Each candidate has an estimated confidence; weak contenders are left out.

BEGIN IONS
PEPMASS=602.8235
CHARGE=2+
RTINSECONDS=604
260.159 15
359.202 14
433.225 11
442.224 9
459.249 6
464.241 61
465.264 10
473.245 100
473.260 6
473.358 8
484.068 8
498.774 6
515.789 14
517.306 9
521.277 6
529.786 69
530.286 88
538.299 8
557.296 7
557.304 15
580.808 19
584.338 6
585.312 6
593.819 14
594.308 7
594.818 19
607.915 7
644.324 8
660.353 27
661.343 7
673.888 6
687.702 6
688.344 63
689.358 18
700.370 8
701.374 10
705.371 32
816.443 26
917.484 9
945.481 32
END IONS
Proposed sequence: RTTPTMKELQ, probability 99%
PTMs: none
Chemical formula: C50H89N15O17S
Theoretical neutral mass: 1203.6282 Da
Precursor error: +3.6 ppm
Protein match: Protein phosphatase 1 regulatory subunit 1A (Ppp1r1a, Q9ERT9)
Protein positions: 76-85
Species: Mus musculus
Residues whose order the peaks leave open: R1-T3, P4-T5
What each peak is:
- y2, 260.159
- y4, 517.306
- b3, 359.202
- b5, 557.304
- b6, 688.344
- b7, 816.443
- b8, 945.481
- b8++, 473.245
- b9++, 529.786
- b8-H2O++, 464.241
- b9-NH3++, 521.277
- a6, 660.353
- a8, 917.484
- p-H2O++, 593.819
- p-NH3++, 594.308
- int(PTMKEL), 700.370
- b9++ 13C, 530.286

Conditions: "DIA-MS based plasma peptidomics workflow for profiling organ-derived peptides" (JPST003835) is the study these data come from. Sample organism: Mus musculus. Recorded for this sample: material: kidney; extract: endogenous peptide extract. Enzyme field: none; sample not digested. The mass spectrometer was timsTOF HT.